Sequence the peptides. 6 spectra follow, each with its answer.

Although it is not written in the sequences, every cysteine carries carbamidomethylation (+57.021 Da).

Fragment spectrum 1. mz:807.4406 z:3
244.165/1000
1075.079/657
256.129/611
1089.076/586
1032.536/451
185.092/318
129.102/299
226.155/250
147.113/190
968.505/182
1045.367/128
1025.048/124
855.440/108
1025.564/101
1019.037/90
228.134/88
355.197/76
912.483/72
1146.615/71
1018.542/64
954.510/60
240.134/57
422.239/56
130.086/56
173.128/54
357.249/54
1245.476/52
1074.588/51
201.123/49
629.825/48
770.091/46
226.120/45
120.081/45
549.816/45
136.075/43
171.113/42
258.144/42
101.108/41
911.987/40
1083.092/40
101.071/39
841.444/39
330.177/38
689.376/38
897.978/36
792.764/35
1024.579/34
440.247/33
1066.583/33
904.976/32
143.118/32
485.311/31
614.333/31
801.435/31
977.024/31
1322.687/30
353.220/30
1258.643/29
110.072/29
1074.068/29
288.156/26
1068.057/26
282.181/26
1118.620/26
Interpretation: [+42.0106]-AAAVPQRAWTVEQLRSEQLPK, strong, 90%
Modified residues: acetylation on the N-terminus; Molecular formula: C107H174N32O32; Calculated mass: 2419.2972 Da; Error: +1.1 ppm; Explained intensity: 69%; Protein match: Peptidyl-prolyl cis-trans isomerase FKBP3 (FKBP3, Q00688); Taxon: Homo sapiens; Order taken from the database: A1-A2, P5-V11, Q13-E17
Peak annotations:
244.165/1000 (y2)
1075.079/657 (?)
256.129/611 (b3)
1089.076/586 (b19 2+)
1032.536/451 (b18 2+)
185.092/318 (b2)
129.102/299 (y1-H2O)
226.155/250 (y2-H2O)
147.113/190 (y1)
968.505/182 (b17 2+)
1045.367/128 (?)
1025.048/124 (y17-NH3 2+)
855.440/108 (?)
1025.564/101 (?)
1019.037/90 (?)
228.134/88 (a3)
355.197/76 (b4)
912.483/72 (y15-NH3 2+)
1146.615/71 (?)
1018.542/64 (?)
954.510/60 (?)
240.134/57 (?)
422.239/56 (?)
130.086/56 (y1-NH3)
173.128/54 (int. TV-CO)
357.249/54 (y3)
1245.476/52 (?)
1074.588/51 (y18-NH3 2+)
201.123/49 (int. TV)
629.825/48 (?)
770.091/46 (?)
226.120/45 (int. PQ)
120.081/45 (?)
549.816/45 (y9 2+)
136.075/43 (?)
171.113/42 (int. AV)
258.144/42 (?)
101.108/41 (imm. K)
911.987/40 (?)
1083.092/40 (y18 2+)
101.071/39 (imm. Q)
841.444/39 (?)
330.177/38 (?)
689.376/38 (?)
897.978/36 (?)
792.764/35 (?)
1024.579/34 (?)
440.247/33 (?)
1066.583/33 (?)
904.976/32 (?)
143.118/32 (int. AV-CO)
485.311/31 (y4)
614.333/31 (y10 2+)
801.435/31 (prec-H2O 3+)
977.024/31 (?)
1322.687/30 (b12)
353.220/30 (?)
1258.643/29 (?)
110.072/29 (?)
1074.068/29 (?)
288.156/26 (?)
1068.057/26 (?)
282.181/26 (?)
1118.620/26 (y19 2+)

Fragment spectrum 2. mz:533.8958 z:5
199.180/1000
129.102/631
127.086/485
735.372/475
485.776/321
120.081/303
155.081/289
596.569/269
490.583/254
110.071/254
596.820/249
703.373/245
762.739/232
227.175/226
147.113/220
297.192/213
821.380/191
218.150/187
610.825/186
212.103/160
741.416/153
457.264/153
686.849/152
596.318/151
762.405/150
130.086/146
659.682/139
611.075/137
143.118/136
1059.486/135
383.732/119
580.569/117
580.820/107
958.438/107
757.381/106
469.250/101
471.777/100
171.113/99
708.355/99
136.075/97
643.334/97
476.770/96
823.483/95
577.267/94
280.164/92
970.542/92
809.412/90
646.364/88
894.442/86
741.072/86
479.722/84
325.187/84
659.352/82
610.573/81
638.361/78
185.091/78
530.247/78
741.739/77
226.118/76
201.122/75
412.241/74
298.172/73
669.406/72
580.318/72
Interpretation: ILGPGLNKAGKFPSLLTHNENM[+15.9949]VAK, strong, 90%
Modified residues: oxidation on M22; Molecular formula: C119H197N33O34S; Calculated mass: 2664.4421 Da; Error: +0.2 ppm; Explained intensity: 52%; Protein match: Large ribosomal subunit protein uL1 (RPL10A, P62906); Taxon: Homo sapiens; Order taken from the database: G3-P4, G5-F12, N19-V23
Peak annotations:
199.180/1000 (a2)
129.102/631 (y1-H2O)
127.086/485 (?)
735.372/475 (y13 2+)
485.776/321 (?)
120.081/303 (imm. F)
155.081/289 (?)
596.569/269 (?)
490.583/254 (y13 3+)
110.071/254 (imm. H)
596.820/249 (?)
703.373/245 (y13-CH4SO 2+)
762.739/232 (y21 3+ isotope)
227.175/226 (b2)
147.113/220 (y1)
297.192/213 (?)
821.380/191 (y7)
218.150/187 (y2)
610.825/186 (?)
212.103/160 (int. GPG)
741.416/153 (?)
457.264/153 (?)
686.849/152 (y12 2+)
596.318/151 (?)
762.405/150 (y21 3+)
130.086/146 (y1-NH3)
659.682/139 (?)
611.075/137 (?)
143.118/136 (?)
1059.486/135 (y9)
383.732/119 (?)
580.569/117 (?)
580.820/107 (?)
958.438/107 (y8)
757.381/106 (y7-CH4SO)
469.250/101 (?)
471.777/100 (?)
171.113/99 (?)
708.355/99 (?)
136.075/97 (?)
643.334/97 (y11 2+)
476.770/96 (?)
823.483/95 (?)
577.267/94 (?)
280.164/92 (?)
970.542/92 (?)
809.412/90 (?)
646.364/88 (?)
894.442/86 (y8-CH4SO)
741.072/86 (?)
479.722/84 (y8 2+)
325.187/84 (int. LGPG)
659.352/82 (?)
610.573/81 (?)
638.361/78 (?)
185.091/78 (?)
530.247/78 (y9 2+)
741.739/77 (?)
226.118/76 (?)
201.122/75 (y2-NH3)
412.241/74 (?)
298.172/73 (?)
669.406/72 (?)
580.318/72 (?)

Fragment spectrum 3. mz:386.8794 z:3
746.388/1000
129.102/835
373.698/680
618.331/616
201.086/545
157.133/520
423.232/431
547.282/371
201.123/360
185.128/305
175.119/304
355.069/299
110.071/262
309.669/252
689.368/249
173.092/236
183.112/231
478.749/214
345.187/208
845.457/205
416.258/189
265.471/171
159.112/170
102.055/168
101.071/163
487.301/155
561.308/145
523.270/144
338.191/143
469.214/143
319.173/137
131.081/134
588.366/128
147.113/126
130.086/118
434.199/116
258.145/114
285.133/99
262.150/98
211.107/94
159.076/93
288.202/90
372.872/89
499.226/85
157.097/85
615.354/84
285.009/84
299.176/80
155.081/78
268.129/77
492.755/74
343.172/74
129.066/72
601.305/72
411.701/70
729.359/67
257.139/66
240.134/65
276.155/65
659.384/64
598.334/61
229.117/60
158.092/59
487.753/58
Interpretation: IAEVGAGGNKSR, very strong, 99%
Modified residues: none; Molecular formula: C47H83N17O17; Calculated mass: 1157.6153 Da; Error: +0.9 ppm; Explained intensity: 66%; Protein match: Transcriptional activator protein Pur-alpha (PURA, Q00577); Taxon: Homo sapiens; Order taken from the database: G8-K10
Peak annotations:
746.388/1000 (y8)
129.102/835 (int. VG-CO)
373.698/680 (y8 2+)
618.331/616 (y6)
201.086/545 (int. AE)
157.133/520 (a2)
423.232/431 (y9 2+)
547.282/371 (?)
201.123/360 (int. EV-CO)
185.128/305 (b2)
175.119/304 (y1)
355.069/299 (?)
110.071/262 (?)
309.669/252 (y6 2+)
689.368/249 (y7)
173.092/236 (int. AE-CO)
183.112/231 (?)
478.749/214 (y10-H2O 2+)
345.187/208 (y7 2+)
845.457/205 (y9)
416.258/189 (?)
265.471/171 (?)
159.112/170 (?)
102.055/168 (imm. E)
101.071/163 (int. GA-CO)
487.301/155 (?)
561.308/145 (y5)
523.270/144 (y11 2+)
338.191/143 (?)
469.214/143 (?)
319.173/137 (?)
131.081/134 (?)
588.366/128 (?)
147.113/126 (?)
130.086/118 (?)
434.199/116 (?)
258.145/114 (?)
285.133/99 (?)
262.150/98 (y2)
211.107/94 (int. EV-H2O)
159.076/93 (?)
288.202/90 (?)
372.872/89 (?)
499.226/85 (?)
157.097/85 (int. VG)
615.354/84 (?)
285.009/84 (?)
299.176/80 (?)
155.081/78 (?)
268.129/77 (?)
492.755/74 (b11 2+)
343.172/74 (?)
129.066/72 (int. GA)
601.305/72 (y6-NH3)
411.701/70 (?)
729.359/67 (y8-NH3)
257.139/66 (?)
240.134/65 (?)
276.155/65 (?)
659.384/64 (?)
598.334/61 (?)
229.117/60 (int. EV)
158.092/59 (y1-NH3)
487.753/58 (y10 2+)

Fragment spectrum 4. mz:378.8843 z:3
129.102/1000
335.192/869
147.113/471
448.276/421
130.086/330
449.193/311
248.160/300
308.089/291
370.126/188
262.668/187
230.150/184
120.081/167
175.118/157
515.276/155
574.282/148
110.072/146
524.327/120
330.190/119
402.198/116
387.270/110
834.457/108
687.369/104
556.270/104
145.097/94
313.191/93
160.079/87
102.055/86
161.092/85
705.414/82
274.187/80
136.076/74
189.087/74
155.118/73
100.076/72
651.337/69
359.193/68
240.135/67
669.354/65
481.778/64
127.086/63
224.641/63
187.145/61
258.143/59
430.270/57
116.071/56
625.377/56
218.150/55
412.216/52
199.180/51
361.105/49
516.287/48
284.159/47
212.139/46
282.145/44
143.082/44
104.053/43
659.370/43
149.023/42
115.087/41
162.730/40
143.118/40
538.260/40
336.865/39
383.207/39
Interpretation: ATKESGLISTK, very strong, 99%
Modified residues: none; Molecular formula: C48H87N13O18; Calculated mass: 1133.6292 Da; Error: +1.6 ppm; Explained intensity: 61%; Protein match: p21-activated protein kinase-interacting protein 1 (PAK1IP1, Q9NWT1); Taxon: Homo sapiens; Order taken from the database: A1-T2, S5-G6
Peak annotations:
129.102/1000 (y1-H2O)
335.192/869 (y3)
147.113/471 (y1)
448.276/421 (y4)
130.086/330 (y1-NH3)
449.193/311 (?)
248.160/300 (y2)
308.089/291 (?)
370.126/188 (?)
262.668/187 (?)
230.150/184 (y2-H2O)
120.081/167 (?)
175.118/157 (?)
515.276/155 (?)
574.282/148 (b6)
110.072/146 (?)
524.327/120 (?)
330.190/119 (?)
402.198/116 (int. KESG)
387.270/110 (?)
834.457/108 (y8)
687.369/104 (b7)
556.270/104 (b6-H2O)
145.097/94 (a2)
313.191/93 (?)
160.079/87 (?)
102.055/86 (imm. E)
161.092/85 (int. ST-CO)
705.414/82 (y7)
274.187/80 (?)
136.076/74 (?)
189.087/74 (int. ST)
155.118/73 (?)
100.076/72 (?)
651.337/69 (?)
359.193/68 (int. TKE)
240.135/67 (int. KE-H2O)
669.354/65 (b7-H2O)
481.778/64 (y9 2+)
127.086/63 (?)
224.641/63 (y4 2+)
187.145/61 (?)
258.143/59 (int. KE)
430.270/57 (y4-H2O)
116.071/56 (y2-NH3 2+)
625.377/56 (?)
218.150/55 (?)
412.216/52 (b4-H2O)
199.180/51 (?)
361.105/49 (?)
516.287/48 (?)
284.159/47 (b3-NH3)
212.139/46 (?)
282.145/44 (?)
143.082/44 (?)
104.053/43 (?)
659.370/43 (a7)
149.023/42 (?)
115.087/41 (?)
162.730/40 (?)
143.118/40 (?)
538.260/40 (?)
336.865/39 (?)
383.207/39 (?)

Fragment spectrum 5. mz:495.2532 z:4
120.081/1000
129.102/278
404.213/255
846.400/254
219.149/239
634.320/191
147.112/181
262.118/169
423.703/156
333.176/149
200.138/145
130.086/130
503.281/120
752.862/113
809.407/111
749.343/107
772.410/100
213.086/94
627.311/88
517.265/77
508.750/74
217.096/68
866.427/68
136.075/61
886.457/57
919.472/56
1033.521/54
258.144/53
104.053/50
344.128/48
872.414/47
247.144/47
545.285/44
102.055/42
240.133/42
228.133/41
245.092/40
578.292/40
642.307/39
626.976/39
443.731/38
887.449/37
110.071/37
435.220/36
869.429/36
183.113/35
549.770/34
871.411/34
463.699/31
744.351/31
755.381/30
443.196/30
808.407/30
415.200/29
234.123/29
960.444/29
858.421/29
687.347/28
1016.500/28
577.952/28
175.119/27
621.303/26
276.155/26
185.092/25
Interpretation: VFNIMREKNPDMVAGEK, very strong, 99%
Modified residues: none; Molecular formula: C85H140N24O26S2; Calculated mass: 1976.9812 Da; Error: +1.3 ppm; Explained intensity: 77%; Protein match: Eukaryotic translation initiation factor 2 subunit 2 (EIF2S2, P20042); Taxon: Homo sapiens; Order taken from the database: R6-K8
Peak annotations:
120.081/1000 (imm. F)
129.102/278 (y1-H2O)
404.213/255 (y4)
846.400/254 (y8)
219.149/239 (a2)
634.320/191 (y6)
147.112/181 (y1)
262.118/169 (int. FN)
423.703/156 (y8 2+)
333.176/149 (y3)
200.138/145 (int. NI-CO)
130.086/130 (y1-NH3)
503.281/120 (y5)
752.862/113 (y13 2+)
809.407/111 (y14 2+)
749.343/107 (y7)
772.410/100 (?)
213.086/94 (int. PD)
627.311/88 (?)
517.265/77 (?)
508.750/74 (?)
217.096/68 (?)
866.427/68 (y15 2+)
136.075/61 (?)
886.457/57 (?)
919.472/56 (?)
1033.521/54 (?)
258.144/53 (y2-H2O)
104.053/50 (imm. M)
344.128/48 (int. PDM)
872.414/47 (?)
247.144/47 (b2)
545.285/44 (int. MREK)
102.055/42 (imm. E)
240.133/42 (?)
228.133/41 (int. NI)
245.092/40 (?)
578.292/40 (y15 3+ isotope)
642.307/39 (?)
626.976/39 (y16 3+)
443.731/38 (?)
887.449/37 (?)
110.071/37 (?)
435.220/36 (?)
869.429/36 (?)
183.113/35 (?)
549.770/34 (?)
871.411/34 (?)
463.699/31 (?)
744.351/31 (y13-NH3 2+)
755.381/30 (?)
443.196/30 (int. PDMV)
808.407/30 (?)
415.200/29 (?)
234.123/29 (int. FN-CO)
960.444/29 (y9)
858.421/29 (?)
687.347/28 (y12 2+)
1016.500/28 (?)
577.952/28 (y15 3+)
175.119/27 (?)
621.303/26 (?)
276.155/26 (y2)
185.092/25 (int. PD-CO)

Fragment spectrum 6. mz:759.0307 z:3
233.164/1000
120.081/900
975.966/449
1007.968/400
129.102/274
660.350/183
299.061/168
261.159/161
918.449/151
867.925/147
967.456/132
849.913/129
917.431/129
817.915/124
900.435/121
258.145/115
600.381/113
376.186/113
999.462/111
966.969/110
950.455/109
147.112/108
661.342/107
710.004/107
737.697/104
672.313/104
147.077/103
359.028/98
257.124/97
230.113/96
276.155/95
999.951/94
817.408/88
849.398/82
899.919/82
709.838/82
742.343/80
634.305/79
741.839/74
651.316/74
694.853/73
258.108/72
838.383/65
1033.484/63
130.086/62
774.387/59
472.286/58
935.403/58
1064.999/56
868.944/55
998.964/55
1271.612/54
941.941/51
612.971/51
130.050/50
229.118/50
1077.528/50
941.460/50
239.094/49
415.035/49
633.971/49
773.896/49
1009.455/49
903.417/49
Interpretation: FIDTTSKFGHGRFQTM[+15.9949]EEK, strong, 90%
Modified residues: oxidation on M16; Molecular formula: C100H151N27O32S; Calculated mass: 2274.0739 Da; Error: -1.6 ppm; Explained intensity: 69%; Protein match: Large ribosomal subunit protein uL3 (RPL3, P39023); Taxon: Homo sapiens; Order taken from the database: S6-K7, F8-E17
Peak annotations:
233.164/1000 (a2)
120.081/900 (imm. F)
975.966/449 (y17-CH4SO 2+)
1007.968/400 (y17 2+)
129.102/274 (y1-H2O)
660.350/183 (?)
299.061/168 (?)
261.159/161 (b2)
918.449/151 (y16-CH4SO 2+)
867.925/147 (y15-CH4SO 2+)
967.456/132 (?)
849.913/129 (?)
917.431/129 (?)
817.915/124 (y14-CH4SO 2+ isotope)
900.435/121 (?)
258.145/115 (y2-H2O)
600.381/113 (?)
376.186/113 (b3)
999.462/111 (y17-NH3 2+)
966.969/110 (?)
950.455/109 (y16 2+)
147.112/108 (y1)
661.342/107 (?)
710.004/107 (y18 3+)
737.697/104 (prec-CH4SO 3+)
672.313/104 (y17 3+)
147.077/103 (?)
359.028/98 (?)
257.124/97 (?)
230.113/96 (int. QT)
276.155/95 (y2)
999.951/94 (?)
817.408/88 (y14-CH4SO 2+)
849.398/82 (y14 2+)
899.919/82 (y15 2+)
709.838/82 (y12-CH4SO 2+)
742.343/80 (y12 2+ isotope)
634.305/79 (y16 3+ isotope)
741.839/74 (y12 2+)
651.316/74 (?)
694.853/73 (?)
258.108/72 (?)
838.383/65 (?)
1033.484/63 (?)
130.086/62 (y1-NH3)
774.387/59 (?)
472.286/58 (?)
935.403/58 (?)
1064.999/56 (b18 2+)
868.944/55 (?)
998.964/55 (y17-H2O 2+)
1271.612/54 (y11-CH4SO)
941.941/51 (y16-NH3 2+)
612.971/51 (?)
130.050/50 (?)
229.118/50 (int. ID)
1077.528/50 (y9-CH4SO)
941.460/50 (y16-H2O 2+)
239.094/49 (?)
415.035/49 (?)
633.971/49 (y16 3+)
773.896/49 (?)
1009.455/49 (?)
903.417/49 (?)

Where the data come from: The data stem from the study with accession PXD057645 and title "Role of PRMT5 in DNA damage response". In terms of species, the sample is from Homo sapiens. The study examines PRMT5, a symmetric arginine dimethyltransferase, and its interacting nuclear and mitochondrial proteins in human cells, and evaluates arginine methylation of these partners. The sample was digested using trypsin. Run on Orbitrap Exploris 240, fragmented with HCD.